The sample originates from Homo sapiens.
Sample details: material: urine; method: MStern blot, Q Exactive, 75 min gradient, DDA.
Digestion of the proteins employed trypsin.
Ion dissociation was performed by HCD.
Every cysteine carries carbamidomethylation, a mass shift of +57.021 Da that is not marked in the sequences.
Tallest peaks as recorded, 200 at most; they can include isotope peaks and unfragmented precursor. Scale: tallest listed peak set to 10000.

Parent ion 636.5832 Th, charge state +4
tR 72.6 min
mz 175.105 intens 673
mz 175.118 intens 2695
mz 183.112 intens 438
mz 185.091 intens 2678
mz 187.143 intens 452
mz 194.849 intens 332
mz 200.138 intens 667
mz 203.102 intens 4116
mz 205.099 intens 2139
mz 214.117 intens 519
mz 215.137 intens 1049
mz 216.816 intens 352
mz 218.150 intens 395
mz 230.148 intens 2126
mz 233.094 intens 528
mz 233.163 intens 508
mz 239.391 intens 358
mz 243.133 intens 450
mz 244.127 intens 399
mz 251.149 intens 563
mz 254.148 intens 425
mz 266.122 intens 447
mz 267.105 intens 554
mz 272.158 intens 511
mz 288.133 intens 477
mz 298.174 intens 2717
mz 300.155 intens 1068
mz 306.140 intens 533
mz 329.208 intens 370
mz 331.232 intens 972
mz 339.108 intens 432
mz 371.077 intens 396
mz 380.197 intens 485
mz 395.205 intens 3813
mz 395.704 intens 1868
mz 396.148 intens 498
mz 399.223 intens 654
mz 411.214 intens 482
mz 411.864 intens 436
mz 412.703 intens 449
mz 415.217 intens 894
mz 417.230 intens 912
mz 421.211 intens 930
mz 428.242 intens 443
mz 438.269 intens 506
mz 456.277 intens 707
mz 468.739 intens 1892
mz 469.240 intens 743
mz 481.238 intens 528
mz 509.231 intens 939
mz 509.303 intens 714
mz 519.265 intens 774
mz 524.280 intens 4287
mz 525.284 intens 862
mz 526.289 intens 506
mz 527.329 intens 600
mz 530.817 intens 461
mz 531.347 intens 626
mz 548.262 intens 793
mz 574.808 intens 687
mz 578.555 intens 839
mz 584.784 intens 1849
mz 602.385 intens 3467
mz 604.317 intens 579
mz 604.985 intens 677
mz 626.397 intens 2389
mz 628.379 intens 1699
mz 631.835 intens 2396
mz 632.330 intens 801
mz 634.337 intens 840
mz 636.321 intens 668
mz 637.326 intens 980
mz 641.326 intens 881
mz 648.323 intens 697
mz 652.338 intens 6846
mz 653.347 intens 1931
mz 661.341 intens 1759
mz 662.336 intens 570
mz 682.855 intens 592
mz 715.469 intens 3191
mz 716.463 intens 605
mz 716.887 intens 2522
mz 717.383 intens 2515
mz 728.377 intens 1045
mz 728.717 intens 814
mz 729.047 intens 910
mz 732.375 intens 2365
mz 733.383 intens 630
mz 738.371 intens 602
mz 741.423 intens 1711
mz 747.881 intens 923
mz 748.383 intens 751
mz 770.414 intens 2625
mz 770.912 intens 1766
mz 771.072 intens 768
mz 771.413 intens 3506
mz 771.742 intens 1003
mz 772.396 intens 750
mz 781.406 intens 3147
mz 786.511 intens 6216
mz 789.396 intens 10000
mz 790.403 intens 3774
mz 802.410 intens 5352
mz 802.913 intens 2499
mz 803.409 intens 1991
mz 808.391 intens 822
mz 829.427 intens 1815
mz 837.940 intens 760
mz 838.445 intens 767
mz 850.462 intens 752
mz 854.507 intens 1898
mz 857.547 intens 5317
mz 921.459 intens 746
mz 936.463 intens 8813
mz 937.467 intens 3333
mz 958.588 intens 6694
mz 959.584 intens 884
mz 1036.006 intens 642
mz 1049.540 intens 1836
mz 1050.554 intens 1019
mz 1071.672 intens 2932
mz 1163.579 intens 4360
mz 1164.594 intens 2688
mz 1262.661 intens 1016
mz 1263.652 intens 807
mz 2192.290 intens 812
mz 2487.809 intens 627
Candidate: MTKLEEHLEGIVNIFHQYSVR
Probability correct: 99%
Mods: none; Monoisotopic mass: 2542.3002 Da; Bond coverage: 14 of 20; Order not shown by the fragments: M1-T2, K3-H7, S19-V20
Peak identities: y1 175.118, a2 205.099, internal-VN 214.117, internal-LE-CO 215.137, internal-TK 230.148, b2 233.094, internal-LE 243.133, internal-HL 251.149, internal-HQ 266.122, internal-EH 267.105, internal-LEG 300.155, y6++ 395.205, y6++ 13C 395.704, internal-EEH 396.148, internal-EGIV 399.223, y7++ 468.739, y7++ 13C 469.240, internal-LEEH 509.231, y4 524.280, y4 13C 525.284, y4 13C2 526.289, y19++++ 578.555, b10++ 584.784, y10++ 631.835, y5-H2O 634.337, b11++ 641.326, y5 652.338, y5 13C 653.347, y12++ 716.887, y12++ 13C 717.383, b18+++ 728.377, b18+++ 13C 728.717, b18+++ 13C2 729.047, b13++ 747.881, b13++ 13C 748.383, y19+++ 771.072, y13-H2O++ 772.396, y13++ 781.406, y6 789.396, y6 13C 790.403, y14-NH3++ 829.427, y14++ 837.940, y14++ 13C 838.445, y7 936.463, y7 13C 937.467, y8 1049.540, y9 1163.579, y10 1262.661